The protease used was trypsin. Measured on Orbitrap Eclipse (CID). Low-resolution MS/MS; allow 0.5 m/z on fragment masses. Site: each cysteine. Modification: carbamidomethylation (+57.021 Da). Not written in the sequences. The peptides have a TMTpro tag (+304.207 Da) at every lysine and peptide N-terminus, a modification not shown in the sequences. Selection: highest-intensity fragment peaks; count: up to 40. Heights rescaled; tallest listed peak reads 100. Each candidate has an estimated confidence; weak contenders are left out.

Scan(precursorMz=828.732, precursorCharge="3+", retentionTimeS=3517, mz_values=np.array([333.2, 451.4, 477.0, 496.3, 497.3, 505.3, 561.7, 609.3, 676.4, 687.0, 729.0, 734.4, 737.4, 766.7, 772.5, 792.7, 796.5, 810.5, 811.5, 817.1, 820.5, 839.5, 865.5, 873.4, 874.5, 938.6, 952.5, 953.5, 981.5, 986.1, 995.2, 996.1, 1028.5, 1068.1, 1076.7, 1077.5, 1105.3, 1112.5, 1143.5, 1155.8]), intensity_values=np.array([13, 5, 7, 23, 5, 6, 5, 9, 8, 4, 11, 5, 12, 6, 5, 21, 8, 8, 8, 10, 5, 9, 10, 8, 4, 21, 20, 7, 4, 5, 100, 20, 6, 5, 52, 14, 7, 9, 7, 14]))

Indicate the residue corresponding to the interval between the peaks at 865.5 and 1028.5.
Measured gap 163.0 versus residue mass 163.1: a match to tyrosine (Y).

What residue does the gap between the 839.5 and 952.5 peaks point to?
The difference is 113.0, which corresponds to leucine or isoleucine (L/I), residue mass 113.1.

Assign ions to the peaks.
y3 +GTR	333.2
y4 +Y	496.3
y5 +L	609.3
y6 +Q	737.4
y7 +Q	865.5
y8 +Y	1028.5
y9 +D	1143.5
y11^2+ +TQ	687.0
b3 +NQE	676.4
b4 +Y	839.5
b5 +I	952.5
b6 +C	1112.5
b9^2+ +TQD	729.0
b10^2+ +Y	810.5
b12^2+ +QQ	938.6
b13^2+ +L	995.2
b14^2+ +Y	1076.7
b15^2+ +G	1105.3
b16^2+ +T	1155.8
b13-H2O^2+	986.1
a4	811.5
y4 13C	497.3
b5 13C	953.5

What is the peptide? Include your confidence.
NQEYICTQDYQQLYGTR
Posterior probability: 99%

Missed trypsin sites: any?
Count: 0.

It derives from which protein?
Actin-binding LIM protein 3 (ABLIM3, O94929), residues 65 to 81.